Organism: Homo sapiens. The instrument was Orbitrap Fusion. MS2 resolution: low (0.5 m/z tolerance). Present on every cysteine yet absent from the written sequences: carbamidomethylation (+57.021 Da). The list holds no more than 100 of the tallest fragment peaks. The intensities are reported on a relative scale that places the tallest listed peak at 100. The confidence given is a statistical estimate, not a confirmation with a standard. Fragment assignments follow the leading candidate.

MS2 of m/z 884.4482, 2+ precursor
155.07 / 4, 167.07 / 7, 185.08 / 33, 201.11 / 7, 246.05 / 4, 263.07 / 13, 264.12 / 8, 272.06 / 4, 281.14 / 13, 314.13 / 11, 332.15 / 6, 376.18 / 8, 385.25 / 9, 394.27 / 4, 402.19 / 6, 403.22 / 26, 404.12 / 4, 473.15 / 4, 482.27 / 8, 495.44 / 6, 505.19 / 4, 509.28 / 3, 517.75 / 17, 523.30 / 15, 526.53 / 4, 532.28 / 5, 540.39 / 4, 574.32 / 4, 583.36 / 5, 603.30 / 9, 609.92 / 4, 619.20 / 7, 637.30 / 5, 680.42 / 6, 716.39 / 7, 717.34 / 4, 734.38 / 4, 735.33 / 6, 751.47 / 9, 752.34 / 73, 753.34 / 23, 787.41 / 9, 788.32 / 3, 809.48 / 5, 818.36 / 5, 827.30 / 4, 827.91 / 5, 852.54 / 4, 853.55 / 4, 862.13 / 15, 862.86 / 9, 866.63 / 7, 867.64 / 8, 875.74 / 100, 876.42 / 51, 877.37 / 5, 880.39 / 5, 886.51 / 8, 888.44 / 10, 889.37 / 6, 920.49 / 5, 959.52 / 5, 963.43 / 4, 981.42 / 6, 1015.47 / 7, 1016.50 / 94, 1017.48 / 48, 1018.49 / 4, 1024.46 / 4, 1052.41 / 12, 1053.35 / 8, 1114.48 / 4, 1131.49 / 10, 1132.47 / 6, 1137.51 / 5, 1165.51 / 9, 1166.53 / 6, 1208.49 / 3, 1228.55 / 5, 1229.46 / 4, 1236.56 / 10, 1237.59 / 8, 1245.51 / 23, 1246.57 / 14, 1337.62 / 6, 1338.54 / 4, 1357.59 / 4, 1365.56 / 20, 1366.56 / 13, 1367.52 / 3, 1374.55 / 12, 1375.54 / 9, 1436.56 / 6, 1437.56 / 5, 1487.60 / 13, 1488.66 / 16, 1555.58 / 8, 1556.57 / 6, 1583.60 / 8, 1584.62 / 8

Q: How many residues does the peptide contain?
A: It contains 16 residues.

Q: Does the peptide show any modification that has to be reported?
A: Yes, this peptide has a heavy SILAC label on R2 and a heavy SILAC label on R16.

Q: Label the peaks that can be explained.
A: y1 +R(+10) = 185.08 | y2 +F = 332.15 | y3 +A = 403.22 | y4 +E = 532.28 | y5 +A = 603.30 | y6 +L = 716.39 | y7 +A = 787.41 | y8 +T = 888.44 | y9 +A = 959.52 | y10 +G = 1016.50 | y11 +D = 1131.49 | y12 +N = 1245.51 | y13 +E = 1374.55 | y14 +L = 1487.60 | b2 +NR(+10) = 281.14 | b3 +L = 394.27 | b4 +E = 523.30 | b5 +N = 637.30 | b6 +D = 752.34 | b8 +GA = 880.39 | b9 +T = 981.42 | b10 +A = 1052.41 | b11 +L = 1165.51 | b12 +A = 1236.56 | b13 +E = 1365.56 | b14 +A = 1436.56 | b15 +F = 1583.60 | y1-H2O = 167.07 | y2-H2O = 314.13 | y3-H2O = 385.25 | y11-NH3 = 1114.48 | y12-NH3 = 1228.55 | y13-NH3 = 1357.59 | b2-H2O = 263.07 | b3-H2O = 376.18 | b4-H2O = 505.19 | b5-H2O = 619.20 | b6-H2O = 734.38 | b9-H2O = 963.43 | a10 = 1024.46 | a11 = 1137.51 | a13 = 1337.62 | precursor-H2O^2 = 875.74 | precursor-NH3^2 = 876.42 | y3 isotope = 404.12 | y6 isotope = 717.34 | b6 isotope = 753.34 | y7 isotope = 788.32 | y8 isotope = 889.37 | y10 isotope = 1017.48 | b10 isotope = 1053.35 | y11 isotope = 1132.47 | b11 isotope = 1166.53 | y12-NH3 isotope = 1229.46 | b12 isotope = 1237.59 | y12 isotope = 1246.57 | b13 isotope = 1366.56 | y13 isotope = 1375.54 | b14 isotope = 1437.56 | b15 isotope = 1584.62

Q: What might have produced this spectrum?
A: NR(+10)LENDGATALAEAFR(+10) [99%]

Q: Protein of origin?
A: Ran GTPase-activating protein 1 (RANGAP1, P46060), residues 190 to 205.

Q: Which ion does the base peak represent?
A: m/z 875.74 is precursor-H2O^2: the whole peptide after loss of water.